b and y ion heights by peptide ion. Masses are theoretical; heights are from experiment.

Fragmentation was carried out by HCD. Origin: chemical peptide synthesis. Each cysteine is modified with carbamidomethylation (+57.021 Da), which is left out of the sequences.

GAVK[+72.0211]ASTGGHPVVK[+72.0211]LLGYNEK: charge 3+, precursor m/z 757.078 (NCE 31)
129.07|126 <b2>
147.11|320 <y1>
228.13|515 <b3>
276.16|171 <y2>
344.19|23 <b7^2>
362.19|60 <y6^2>
390.20|156 <y3>
401.21|116 <b9^2>
418.73|4 <y7^2>
428.25|328 <b4>
499.29|140 <b5>
518.26|49 <b11^2>
553.26|56 <y4>
568.32|23 <y9^2>
610.28|390 <y5>
617.86|43 <y10^2>
666.38|92 <y11^2>
687.37|41 <b7>
723.37|174 <y6>
734.91|127 <y12^2>
763.42|171 <y13^2>
791.93|77 <y14^2>
801.41|5 <b9>
830.48|5 <b16^2>
836.45|253 <y7>
842.46|147 <y15^2>
885.97|793 <y16^2>
921.49|999 <y17^2>
1021.55|443 <y18^2>
1036.57|113 <y8>
1071.08|30 <y19^2>
1134.59|11 <b12>
1135.64|83 <y9>
1234.70|58 <y10>
1331.76|559 <y11>
1433.77|6 <b14>
1582.86|33 <y14>
1683.91|8 <y15>
1716.96|9 <b17>
1770.94|38 <y16>

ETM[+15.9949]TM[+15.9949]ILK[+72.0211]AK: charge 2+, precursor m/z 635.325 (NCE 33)
147.11|999 <y1>
218.15|500 <y2>
231.10|110 <b2>
418.27|602 <y3>
531.35|570 <y4>
644.43|427 <y5>
791.47|195 <y6>
892.52|340 <y7>
1123.54|107 <b9>

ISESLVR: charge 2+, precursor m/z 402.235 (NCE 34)
175.12|282 <y1>
201.12|104 <b2>
274.19|50 <y2>
302.18|3 <y5^2>
330.17|24 <b3>
387.27|42 <y3>
417.20|30 <b4>
474.30|318 <y4>
603.35|337 <y5>
690.38|999 <y6>

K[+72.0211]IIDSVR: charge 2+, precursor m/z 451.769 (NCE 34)
175.12|234 <y1>
274.19|19 <y2>
314.21|87 <b2>
361.22|405 <y3>
427.29|13 <b3>
476.25|236 <y4>
589.33|999 <y5>
702.41|348 <y6>

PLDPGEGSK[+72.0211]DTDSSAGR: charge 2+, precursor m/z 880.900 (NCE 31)
175.12|235 <y1>
211.14|193 <b2>
232.14|46 <y2>
303.18|86 <y3>
326.17|841 <b3>
423.22|27 <b4>
477.23|246 <b9^2>
477.24|246 <y5>
480.25|50 <b5>
592.27|67 <y6>
609.29|76 <b6>
641.28|26 <y12^2>
693.32|257 <y7>
718.32|999 <y14^2>
753.34|56 <b8>
775.83|77 <y15^2>
808.34|188 <y8>
1008.46|108 <y9>
1095.49|167 <y10>
1152.51|401 <y11>
1169.53|9 <b11>
1281.56|24 <y12>
1435.63|540 <y14>
1550.66|57 <y15>
1663.74|33 <y16>

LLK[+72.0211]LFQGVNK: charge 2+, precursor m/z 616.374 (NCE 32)
147.11|478 <y1>
227.18|295 <b2>
261.16|387 <y2>
360.22|57 <y3>
403.23|16 <y7^2>
408.25|1 <b6^2>
417.25|347 <y4>
427.29|651 <b3>
436.77|27 <b7^2>
486.30|13 <b8^2>
503.29|214 <y8^2>
540.38|62 <b4>
543.32|8 <b9^2>
545.30|353 <y5>
559.83|106 <y9^2>
687.44|2 <b5>
692.37|744 <y6>
805.46|999 <y7>
872.52|8 <b7>
971.59|7 <b8>
1005.57|785 <y8>
1118.66|67 <y9>

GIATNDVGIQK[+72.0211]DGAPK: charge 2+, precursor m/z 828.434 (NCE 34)
147.11|163 <y1>
171.11|264 <b2>
242.15|134 <b3>
244.17|662 <y2>
343.20|57 <b4>
372.22|168 <y4>
487.25|95 <y5>
493.27|43 <y9^2>
572.27|182 <b6>
687.37|125 <y6>
815.43|151 <y7>
928.51|87 <y8>
985.53|999 <y9>
1084.60|254 <y10>
1199.63|139 <y11>
1313.67|109 <y12>
1414.72|61 <y13>
1485.75|63 <y14>

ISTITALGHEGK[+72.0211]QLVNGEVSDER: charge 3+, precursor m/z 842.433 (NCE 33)
175.12|196 <y1>
201.12|181 <b2>
302.17|87 <b3>
304.16|544 <y2>
415.26|42 <b4>
419.19|38 <y3>
506.22|157 <y4>
516.30|39 <b5>
540.79|22 <b11^2>
587.34|47 <b6>
605.29|205 <y5>
640.85|28 <b12^2>
704.88|73 <b13^2>
734.33|84 <y6>
761.42|28 <b14^2>
791.35|398 <y7>
884.93|85 <y15^2>
905.40|999 <y8>
913.44|84 <y16^2>
969.98|63 <y17^2>
1004.46|497 <y9>
1023.55|48 <b10>
1056.02|169 <y19^2>
1080.57|58 <b11>
1112.56|64 <y20^2>
1117.55|226 <y10>
1163.09|56 <y21^2>
1206.60|99 <y22^2>
1245.61|133 <y11>
1280.68|139 <b12>
1408.74|142 <b13>
1502.74|127 <y13>
1521.83|47 <b14>
1631.79|91 <y14>
1825.87|38 <y16>

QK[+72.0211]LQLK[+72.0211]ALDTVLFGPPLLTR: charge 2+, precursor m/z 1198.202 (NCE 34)
175.12|219 <y1>
276.17|78 <y2>
329.18|557 <b2>
442.27|486 <b3>
570.32|124 <b4>
683.41|83 <b5>
696.44|365 <y6>
753.46|761 <y7>
883.52|82 <b6>
900.53|395 <y8>
954.56|58 <b7>
1013.61|496 <y9>
1112.68|159 <y10>
1213.73|479 <y11>
1328.76|566 <y12>
1441.84|503 <y13>
1512.88|999 <y14>
1712.99|538 <y15>
1826.08|217 <y16>

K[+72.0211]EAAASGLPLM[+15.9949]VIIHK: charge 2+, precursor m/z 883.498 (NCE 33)
147.11|89 <y1>
284.17|245 <y2>
330.17|548 <b2>
397.26|155 <y3>
401.20|999 <b3>
472.24|284 <b4>
483.79|34 <y8^2>
510.34|157 <y4>
543.28|95 <b5>
609.41|87 <y5>
630.31|24 <b6>
683.40|131 <y13^2>
687.33|26 <b7>
756.44|45 <y6>
800.41|68 <b8>
966.58|622 <y8>
1079.66|59 <y9>
1136.69|203 <y10>
1223.72|328 <y11>
1294.76|290 <y12>
1365.79|146 <y13>
1436.83|155 <y14>

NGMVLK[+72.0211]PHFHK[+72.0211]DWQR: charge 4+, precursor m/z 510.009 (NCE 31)
172.07|47 <b2>
175.12|169 <y1>
245.13|16 <y3^2>
303.18|50 <y2>
409.20|38 <y8^3>
441.55|77 <y9^3>
471.23|45 <y6^2>
475.25|20 <b8^2>
489.26|151 <y3>
508.26|109 <y10^3>
544.77|94 <y7^2>
545.95|63 <y11^3>
548.78|2 <b9^2>
578.97|73 <y12^3>
604.28|100 <y4>
613.30|194 <y8^2>
617.31|15 <b10^2>
661.82|999 <y9^2>
715.38|8 <b6>
717.37|2 <b11^2>
761.88|275 <y10^2>
804.40|70 <y5>
818.42|234 <y11^2>
867.96|36 <y12^2>
941.46|66 <y6>
1088.53|119 <y7>
1225.59|28 <y8>
1322.64|15 <y9>

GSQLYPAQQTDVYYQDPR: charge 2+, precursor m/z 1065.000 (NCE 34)
145.06|30 <b2>
175.12|905 <y1>
272.17|999 <y2>
273.12|208 <b3>
386.20|138 <b4>
387.20|66 <y3>
678.32|40 <y5>
940.45|58 <y7>
1156.53|63 <y9>
1284.59|46 <y10>
1580.73|273 <y13>